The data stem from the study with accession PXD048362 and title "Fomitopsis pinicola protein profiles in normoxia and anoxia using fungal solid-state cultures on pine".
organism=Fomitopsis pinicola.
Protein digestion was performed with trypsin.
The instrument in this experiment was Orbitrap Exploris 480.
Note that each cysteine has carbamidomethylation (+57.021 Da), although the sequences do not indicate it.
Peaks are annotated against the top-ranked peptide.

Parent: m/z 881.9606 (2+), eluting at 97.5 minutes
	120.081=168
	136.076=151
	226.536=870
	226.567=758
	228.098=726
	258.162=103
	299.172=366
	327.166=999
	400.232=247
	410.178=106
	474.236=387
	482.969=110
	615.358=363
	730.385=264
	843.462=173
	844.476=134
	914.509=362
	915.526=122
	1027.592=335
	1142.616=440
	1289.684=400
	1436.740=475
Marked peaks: 120.081: Imm-F | 228.098: b_2 | 299.172: a_3 | 327.166: b_3 | 400.232: y_4 | 474.236: b_4 | 615.358: y_6 | 730.385: y_7 | 843.462: y_8 | 914.509: y_9 | 1027.592: y_10 | 1142.616: y_11 | 1289.684: y_12 | 1436.740: y_13
Plausible peptides:
  (ac)-ANVFFDIAIDSKPAGR (0.99)
Modifications: acetylation on the N-terminus
Elemental formula: C80H123N21O24
Monoisotopic mass: 1761.9050 Da
Error: +0.9 ppm
Matched intensity: 71%
Source protein: Peptidyl-prolyl cis-trans isomerase (FOMPIDRAFT_1024852, S8F8E9)
Neutral mass: 1761.907 Da
Stretches of unproven order: A1-N2, S11-K12, P13-R16